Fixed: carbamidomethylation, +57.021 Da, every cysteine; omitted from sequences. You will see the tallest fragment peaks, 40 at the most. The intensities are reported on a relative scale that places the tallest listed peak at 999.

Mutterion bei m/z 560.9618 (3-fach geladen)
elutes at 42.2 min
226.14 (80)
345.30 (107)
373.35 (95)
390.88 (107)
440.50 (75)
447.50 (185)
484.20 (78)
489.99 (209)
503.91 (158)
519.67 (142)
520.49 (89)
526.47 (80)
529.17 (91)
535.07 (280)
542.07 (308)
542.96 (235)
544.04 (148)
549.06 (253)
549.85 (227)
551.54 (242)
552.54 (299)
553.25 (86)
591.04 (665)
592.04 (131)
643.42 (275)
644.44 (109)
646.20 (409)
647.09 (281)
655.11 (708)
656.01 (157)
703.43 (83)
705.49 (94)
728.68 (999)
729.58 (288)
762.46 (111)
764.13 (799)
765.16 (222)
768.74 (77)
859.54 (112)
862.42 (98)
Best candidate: GPAFQSDVVHPASLQK (99%)
PTMs: none; Precursor error: +0.3 ppm; Share of listed intensity explained: 53%; Backbone bonds with an ion: 9 of 15; Source protein: Autophagy-related protein 2 homolog B (Atg2b, Q80XK6); Residues: 472-487; Observed mass: 1679.864 Da; Residues the ladder does not order: S6-D7, P11-K16
Annotated peaks:
226.14 → b3
373.35 → b4
390.88 → y7(2+)
440.50 → y8(2+)
484.20 → b5-NH3
489.99 → y9(2+)
519.67 → b10(2+)
542.07 → y15(3+)
591.04 → y11(2+)
643.42 → y6
644.44 → y6 isotope
655.11 → y12(2+)
703.43 → b7
728.68 → y13(2+)
762.46 → y7-H2O
764.13 → y14(2+)

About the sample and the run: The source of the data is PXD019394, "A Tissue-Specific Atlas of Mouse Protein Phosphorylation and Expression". Source organism: Mus musculus. Sample conditions: run type: fraction series; material: brain; extract: whole proteome, in-gel tryptic digest; fraction: 2. Protein digestion was performed with trypsin. Instrument and fragmentation method: LTQ Orbitrap, CID. Expect fragment mass errors of up to 0.5 m/z.